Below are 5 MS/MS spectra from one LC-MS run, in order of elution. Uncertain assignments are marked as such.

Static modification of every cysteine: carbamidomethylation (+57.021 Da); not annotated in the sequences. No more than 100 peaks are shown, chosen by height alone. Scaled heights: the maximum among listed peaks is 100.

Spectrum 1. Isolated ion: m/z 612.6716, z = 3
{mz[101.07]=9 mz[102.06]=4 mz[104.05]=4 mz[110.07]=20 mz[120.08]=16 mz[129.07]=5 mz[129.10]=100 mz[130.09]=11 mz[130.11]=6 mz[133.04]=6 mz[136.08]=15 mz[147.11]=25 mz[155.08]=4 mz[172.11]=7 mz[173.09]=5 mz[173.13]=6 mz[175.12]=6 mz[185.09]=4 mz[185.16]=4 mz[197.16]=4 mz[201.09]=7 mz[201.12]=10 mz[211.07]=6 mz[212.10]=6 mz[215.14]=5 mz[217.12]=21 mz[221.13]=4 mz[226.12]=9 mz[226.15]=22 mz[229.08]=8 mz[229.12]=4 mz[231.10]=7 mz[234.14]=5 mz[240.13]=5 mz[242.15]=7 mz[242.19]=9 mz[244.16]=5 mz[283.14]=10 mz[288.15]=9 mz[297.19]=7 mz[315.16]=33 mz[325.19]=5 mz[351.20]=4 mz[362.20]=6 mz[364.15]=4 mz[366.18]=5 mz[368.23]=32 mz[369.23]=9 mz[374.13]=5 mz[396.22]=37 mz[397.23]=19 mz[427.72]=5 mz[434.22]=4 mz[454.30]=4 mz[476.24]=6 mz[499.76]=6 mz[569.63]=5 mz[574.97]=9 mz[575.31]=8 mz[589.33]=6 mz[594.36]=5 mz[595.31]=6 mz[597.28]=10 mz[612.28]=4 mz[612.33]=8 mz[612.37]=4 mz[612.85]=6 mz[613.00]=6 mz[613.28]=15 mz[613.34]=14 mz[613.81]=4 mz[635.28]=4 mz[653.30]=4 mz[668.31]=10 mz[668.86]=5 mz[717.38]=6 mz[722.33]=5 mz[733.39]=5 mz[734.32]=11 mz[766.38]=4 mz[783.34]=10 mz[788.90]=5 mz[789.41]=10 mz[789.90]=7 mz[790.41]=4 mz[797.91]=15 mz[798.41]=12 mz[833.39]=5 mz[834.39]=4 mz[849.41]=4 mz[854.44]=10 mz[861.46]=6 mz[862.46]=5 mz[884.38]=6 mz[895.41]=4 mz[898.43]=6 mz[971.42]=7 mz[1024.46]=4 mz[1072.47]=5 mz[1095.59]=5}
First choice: unidentified

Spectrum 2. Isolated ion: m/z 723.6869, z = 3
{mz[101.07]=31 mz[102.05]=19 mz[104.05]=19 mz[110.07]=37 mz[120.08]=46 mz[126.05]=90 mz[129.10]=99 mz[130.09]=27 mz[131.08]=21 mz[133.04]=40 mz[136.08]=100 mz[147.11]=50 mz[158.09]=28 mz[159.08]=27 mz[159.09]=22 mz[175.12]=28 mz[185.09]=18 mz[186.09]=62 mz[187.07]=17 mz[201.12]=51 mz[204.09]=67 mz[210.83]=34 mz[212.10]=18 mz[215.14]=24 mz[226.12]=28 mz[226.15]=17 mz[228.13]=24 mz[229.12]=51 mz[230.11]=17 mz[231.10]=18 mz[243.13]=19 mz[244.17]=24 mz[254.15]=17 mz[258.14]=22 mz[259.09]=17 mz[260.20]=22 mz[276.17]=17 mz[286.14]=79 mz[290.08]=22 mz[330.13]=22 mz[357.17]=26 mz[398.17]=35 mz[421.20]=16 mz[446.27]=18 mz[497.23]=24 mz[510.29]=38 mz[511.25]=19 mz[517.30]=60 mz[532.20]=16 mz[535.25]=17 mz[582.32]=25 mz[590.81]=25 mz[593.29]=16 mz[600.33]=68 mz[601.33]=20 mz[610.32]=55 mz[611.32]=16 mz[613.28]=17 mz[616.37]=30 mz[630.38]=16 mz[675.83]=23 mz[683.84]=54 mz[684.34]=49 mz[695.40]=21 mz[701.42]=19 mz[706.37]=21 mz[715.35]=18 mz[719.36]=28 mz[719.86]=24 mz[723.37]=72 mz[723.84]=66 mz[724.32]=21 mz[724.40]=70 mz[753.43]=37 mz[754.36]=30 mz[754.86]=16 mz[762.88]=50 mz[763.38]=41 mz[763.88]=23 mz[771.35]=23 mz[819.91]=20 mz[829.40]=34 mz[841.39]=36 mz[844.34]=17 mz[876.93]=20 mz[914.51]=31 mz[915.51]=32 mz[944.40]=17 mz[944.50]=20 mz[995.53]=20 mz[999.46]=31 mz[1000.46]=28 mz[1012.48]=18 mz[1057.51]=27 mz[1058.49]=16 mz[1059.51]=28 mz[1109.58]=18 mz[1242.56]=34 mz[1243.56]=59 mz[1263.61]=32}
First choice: GDLMDLSAGEANNQHVAAVTR [99%]
Modified residues: none | Chemical formula: C88H145N29O33S | Calculated mass: 2168.0280 Da | Error: +5.0 ppm
Annotation: y1 175.12, y2 276.17, y4 446.27, y5 517.30, y6 616.37, y7 753.43, y9 995.53, y10 1109.58, y11 2+ 590.81, y13 2+ 683.84, y14 2+ 719.36, y15 2+ 762.88, y17 2+ 876.93, b3 286.14, b5 532.20, y1-NH3 158.09, y15-NH3 2+ 754.36, a3 258.14, immonium Q 101.07, immonium E 102.05, immonium M 104.05, immonium H 110.07, y13 2+ 13C 684.34, y14 2+ 13C 719.86, y15-NH3 2+ 13C 754.86, y15 2+ 13C 763.38, y15 2+ 13C2 763.88

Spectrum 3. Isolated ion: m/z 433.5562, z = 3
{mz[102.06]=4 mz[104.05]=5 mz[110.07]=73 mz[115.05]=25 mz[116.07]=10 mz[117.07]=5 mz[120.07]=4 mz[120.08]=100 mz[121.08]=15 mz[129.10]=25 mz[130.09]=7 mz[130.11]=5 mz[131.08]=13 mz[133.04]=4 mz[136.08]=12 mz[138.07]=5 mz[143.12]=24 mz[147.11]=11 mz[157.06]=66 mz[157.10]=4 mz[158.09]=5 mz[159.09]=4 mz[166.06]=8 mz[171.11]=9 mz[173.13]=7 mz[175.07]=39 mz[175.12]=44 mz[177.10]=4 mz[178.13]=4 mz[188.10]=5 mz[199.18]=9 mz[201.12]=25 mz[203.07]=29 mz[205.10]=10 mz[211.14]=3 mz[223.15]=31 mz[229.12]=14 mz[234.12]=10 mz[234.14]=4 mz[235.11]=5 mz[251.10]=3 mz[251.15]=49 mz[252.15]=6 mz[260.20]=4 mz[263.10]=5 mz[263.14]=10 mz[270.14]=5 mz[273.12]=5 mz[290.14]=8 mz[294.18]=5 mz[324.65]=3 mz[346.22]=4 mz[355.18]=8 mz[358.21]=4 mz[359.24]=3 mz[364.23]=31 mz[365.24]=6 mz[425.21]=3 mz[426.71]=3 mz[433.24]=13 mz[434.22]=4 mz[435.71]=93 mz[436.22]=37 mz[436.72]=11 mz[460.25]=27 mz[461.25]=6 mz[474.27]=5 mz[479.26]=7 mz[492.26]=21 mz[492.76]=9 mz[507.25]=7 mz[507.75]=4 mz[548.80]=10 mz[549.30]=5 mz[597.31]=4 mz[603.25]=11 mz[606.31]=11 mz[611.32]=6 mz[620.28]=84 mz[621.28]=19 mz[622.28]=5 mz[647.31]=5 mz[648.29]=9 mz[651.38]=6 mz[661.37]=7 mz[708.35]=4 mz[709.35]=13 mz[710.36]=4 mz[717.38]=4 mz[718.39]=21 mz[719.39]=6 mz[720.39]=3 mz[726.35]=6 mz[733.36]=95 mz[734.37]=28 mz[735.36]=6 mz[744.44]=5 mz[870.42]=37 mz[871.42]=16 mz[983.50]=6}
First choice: SDLLHICGIDR [99%]
Modified residues: only the fixed ones | Chemical formula: C54H91N17O18S | Calculated mass: 1297.6449 Da | Error: +1.5 ppm
Annotation: y1 175.12, y2 290.14, y4 460.25, y5 620.28, y6 733.36, y7 870.42, y7 2+ 435.71, y8 983.50, y8 2+ 492.26, y9 2+ 548.80, y10 2+ 606.31, b2 203.07, y1-NH3 158.09, y2-NH3 273.12, y5-NH3 603.25, y7-H2O 2+ 426.71, y10-H2O 2+ 597.31, b6-H2O 661.37, a2 175.07, internal-GI-CO 143.12, internal-GI 171.11, internal-DL-CO 201.12, internal-LH-CO 223.15, internal-DL 229.12, internal-LH 251.15, internal-LLH 364.23, internal-DLLH 479.26, immonium H 110.07, immonium C(cam) 133.04, internal-LH 13C 252.15, internal-LLH 13C 365.24, y7 2+ 13C 436.22, y7 2+ 13C2 436.72, y4 13C 461.25, y8 2+ 13C 492.76, y9 2+ 13C 549.30, y5 13C 621.28, y6 13C 734.37, y6 13C2 735.36, y7 13C 871.42

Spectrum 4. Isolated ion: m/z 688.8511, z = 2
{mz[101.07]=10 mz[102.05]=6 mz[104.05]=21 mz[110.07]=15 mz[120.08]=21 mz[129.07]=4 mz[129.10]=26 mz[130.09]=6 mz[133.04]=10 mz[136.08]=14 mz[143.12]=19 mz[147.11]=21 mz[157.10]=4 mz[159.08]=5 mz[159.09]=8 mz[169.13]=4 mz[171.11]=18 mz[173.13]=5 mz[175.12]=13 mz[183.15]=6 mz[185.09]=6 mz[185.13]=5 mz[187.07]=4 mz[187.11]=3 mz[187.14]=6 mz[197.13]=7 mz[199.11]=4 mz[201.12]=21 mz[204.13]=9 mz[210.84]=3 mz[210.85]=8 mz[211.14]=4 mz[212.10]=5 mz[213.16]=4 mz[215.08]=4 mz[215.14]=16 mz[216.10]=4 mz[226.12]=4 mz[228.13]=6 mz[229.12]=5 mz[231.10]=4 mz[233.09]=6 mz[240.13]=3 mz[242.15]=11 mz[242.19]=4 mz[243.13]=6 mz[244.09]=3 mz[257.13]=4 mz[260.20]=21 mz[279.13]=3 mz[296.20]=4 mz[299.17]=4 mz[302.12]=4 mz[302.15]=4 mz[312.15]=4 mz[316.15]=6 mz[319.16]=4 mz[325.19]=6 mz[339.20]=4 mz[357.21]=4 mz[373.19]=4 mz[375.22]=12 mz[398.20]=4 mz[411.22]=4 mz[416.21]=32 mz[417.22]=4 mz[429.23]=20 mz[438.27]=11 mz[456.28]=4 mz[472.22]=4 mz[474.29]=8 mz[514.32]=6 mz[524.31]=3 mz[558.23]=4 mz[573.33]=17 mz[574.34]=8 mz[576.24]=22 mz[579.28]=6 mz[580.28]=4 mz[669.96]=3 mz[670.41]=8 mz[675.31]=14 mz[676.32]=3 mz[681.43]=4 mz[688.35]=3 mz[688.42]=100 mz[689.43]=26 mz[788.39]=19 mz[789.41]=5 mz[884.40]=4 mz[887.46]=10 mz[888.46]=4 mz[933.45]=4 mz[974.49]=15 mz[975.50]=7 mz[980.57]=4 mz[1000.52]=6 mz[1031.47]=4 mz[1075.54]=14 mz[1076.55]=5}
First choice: GLMTSVLVCPDGK [99%]
Modified residues: only the fixed ones | Chemical formula: C58H101N15O19S2 | Calculated mass: 1375.6840 Da | Error: +2.7 ppm
Annotation: y1 147.11, y2 204.13, y3 319.16, y4 416.21, y5 576.24, y6 675.31, y7 788.39, y8 887.46, y9 974.49, y10 1075.54, b2 171.11, b3 302.15, y1-H2O 129.10, y1-NH3 130.09, y2-NH3 187.11, y4-H2O 398.20, y5-H2O 558.23, b5-H2O 472.22, a2 143.12, internal-LVC 373.19, immonium M 104.05, immonium C(cam) 133.04, y4 13C 417.22, y8 13C 888.46, y9 13C 975.50, y10 13C 1076.55

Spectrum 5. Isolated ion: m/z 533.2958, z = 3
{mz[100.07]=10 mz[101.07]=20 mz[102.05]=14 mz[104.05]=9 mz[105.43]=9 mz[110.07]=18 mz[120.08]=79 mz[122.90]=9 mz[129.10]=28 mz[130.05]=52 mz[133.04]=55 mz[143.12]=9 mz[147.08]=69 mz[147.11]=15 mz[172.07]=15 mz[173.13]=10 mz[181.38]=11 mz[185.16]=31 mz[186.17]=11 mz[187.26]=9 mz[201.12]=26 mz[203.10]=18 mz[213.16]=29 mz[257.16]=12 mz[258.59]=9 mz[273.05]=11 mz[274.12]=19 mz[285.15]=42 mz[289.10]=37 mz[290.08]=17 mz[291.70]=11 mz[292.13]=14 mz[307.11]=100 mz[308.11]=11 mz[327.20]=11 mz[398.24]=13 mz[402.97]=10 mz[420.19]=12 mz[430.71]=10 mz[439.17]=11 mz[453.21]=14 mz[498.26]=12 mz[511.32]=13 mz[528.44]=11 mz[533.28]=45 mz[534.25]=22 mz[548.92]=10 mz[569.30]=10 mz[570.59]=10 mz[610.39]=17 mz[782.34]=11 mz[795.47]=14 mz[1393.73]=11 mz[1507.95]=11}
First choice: VLIQGVAGGVGNLLCQ [90%]
Modified residues: only the fixed ones | Chemical formula: C69H120N20O21S | Calculated mass: 1596.8658 Da | Error: -0.1 ppm
Annotation: y1 147.08, y2 307.11, y3 420.19, b2 213.16, b5 511.32, b6 610.39, b9 795.47, y1-NH3 130.05, y2-H2O 289.10, y2-NH3 290.08, a2 185.16, internal-QGV 285.15, internal-IQGV 398.24, immonium Q 101.07, immonium C(cam) 133.04, a2 13C 186.17, y2 13C 308.11

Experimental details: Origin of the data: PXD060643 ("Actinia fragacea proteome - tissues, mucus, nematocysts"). The biological material was derived from Actinia fragacea. Recorded for this sample: extract: SDT buffer protein extract, trypsin digest. Proteins were subjected to digestion with trypsin. Tandem mass spectra were obtained on Q Exactive HF.